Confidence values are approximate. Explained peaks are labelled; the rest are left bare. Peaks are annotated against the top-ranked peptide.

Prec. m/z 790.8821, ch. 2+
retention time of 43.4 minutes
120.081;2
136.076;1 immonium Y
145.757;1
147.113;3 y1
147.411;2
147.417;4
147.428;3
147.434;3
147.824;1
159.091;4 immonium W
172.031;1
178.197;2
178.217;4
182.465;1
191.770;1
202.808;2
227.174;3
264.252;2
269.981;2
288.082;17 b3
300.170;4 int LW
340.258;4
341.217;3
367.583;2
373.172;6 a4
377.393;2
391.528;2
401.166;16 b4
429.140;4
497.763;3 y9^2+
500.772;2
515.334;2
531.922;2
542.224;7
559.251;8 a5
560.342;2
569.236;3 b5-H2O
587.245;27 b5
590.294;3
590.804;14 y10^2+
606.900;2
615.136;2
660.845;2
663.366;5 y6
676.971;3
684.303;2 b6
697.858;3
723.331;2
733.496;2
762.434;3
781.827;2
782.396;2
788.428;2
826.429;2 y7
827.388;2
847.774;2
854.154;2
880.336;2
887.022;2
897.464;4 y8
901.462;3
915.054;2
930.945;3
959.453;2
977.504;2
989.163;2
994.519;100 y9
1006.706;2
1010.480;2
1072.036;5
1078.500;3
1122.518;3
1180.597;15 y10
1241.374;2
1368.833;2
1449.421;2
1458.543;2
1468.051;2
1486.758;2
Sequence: DGDLWPAYSLNTTK - 99%
Modified residues: none
Molecular formula: C71H105N17O24
Monoisotopic mass: 1579.7518 Da

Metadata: Frag. method: HCD. The sample consists of synthetic peptides.